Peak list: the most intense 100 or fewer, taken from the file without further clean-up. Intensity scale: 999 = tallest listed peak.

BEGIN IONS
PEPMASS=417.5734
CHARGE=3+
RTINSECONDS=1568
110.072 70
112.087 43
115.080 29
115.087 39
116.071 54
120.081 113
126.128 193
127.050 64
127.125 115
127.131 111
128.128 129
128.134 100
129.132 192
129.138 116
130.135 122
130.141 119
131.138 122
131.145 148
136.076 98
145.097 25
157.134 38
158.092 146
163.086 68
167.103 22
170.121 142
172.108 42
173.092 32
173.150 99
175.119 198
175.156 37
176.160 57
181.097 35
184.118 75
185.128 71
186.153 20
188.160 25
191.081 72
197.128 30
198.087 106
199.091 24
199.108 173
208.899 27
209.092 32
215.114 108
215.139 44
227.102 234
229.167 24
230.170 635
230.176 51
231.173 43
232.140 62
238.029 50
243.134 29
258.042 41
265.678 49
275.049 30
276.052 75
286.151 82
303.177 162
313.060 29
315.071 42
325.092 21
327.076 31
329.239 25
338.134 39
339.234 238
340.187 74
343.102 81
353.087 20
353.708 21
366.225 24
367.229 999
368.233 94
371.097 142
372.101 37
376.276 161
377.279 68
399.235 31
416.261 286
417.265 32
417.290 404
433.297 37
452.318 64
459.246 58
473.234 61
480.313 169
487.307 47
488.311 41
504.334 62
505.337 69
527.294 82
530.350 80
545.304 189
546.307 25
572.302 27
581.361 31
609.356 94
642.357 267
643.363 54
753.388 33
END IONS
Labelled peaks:
- y1+, 175.119
- y2+, 232.140
- y3+, 303.177
- y5+, 545.304
- y6+, 642.357
- b1+, 367.229
- b1++, 184.118
- b2+, 480.313
- b3+, 609.356
- b4++, 353.708
- y1-NH3+, 158.092
- y2-NH3+, 215.114
- y3-NH3+, 286.151
- y4-NH3+, 399.235
- y5-H2O+, 527.294
- y7-H2O+, 753.388
- a1+, 339.234
- a2+, 452.318
- a3+, 581.361
- internal LA-CO, 157.134
- internal LA, 185.128
- internal EP-CO, 199.108
- internal EP-H2O, 209.092
- internal IE-CO, 215.139
- internal EP, 227.102
- internal IE, 243.134
- internal IEP, 340.187
- Imm-H, 110.072
- Imm-R-NH3, 112.087
- cleaved tag, 230.170
- reporter, 126.128
- reporter, 127.125
- reporter, 127.131
- reporter, 128.128
- reporter, 128.134
- reporter, 129.132
- reporter, 129.138
- reporter, 130.135
- reporter, 130.141
- reporter, 131.138
- reporter, 131.145
- cleaved tag iso1, 231.173
- b1+ iso1, 368.233
- y5+ iso1, 546.307
- y6+ iso1, 643.363
Putative peptide: [TMT6plex]-HIEPELAGR
Confidence: 99%
Mods: a TMT 6/10/11-plex tag on the N-terminus
Chemical formula: C52[13C]4H92N15[15N]O16
Calculated mass: 1249.6982 Da
Share of listed intensity explained: 64%
Bond coverage: 7 of 8
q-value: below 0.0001
Precursor neutral mass: 1249.698 Da

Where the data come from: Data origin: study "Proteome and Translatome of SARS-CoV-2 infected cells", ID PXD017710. Derived from Homo sapiens. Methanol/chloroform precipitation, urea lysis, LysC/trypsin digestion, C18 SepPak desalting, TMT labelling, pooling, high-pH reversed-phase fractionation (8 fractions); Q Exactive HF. Digestion enzyme: trypsin. Spectra from Q Exactive HF, fragmentation method HCD.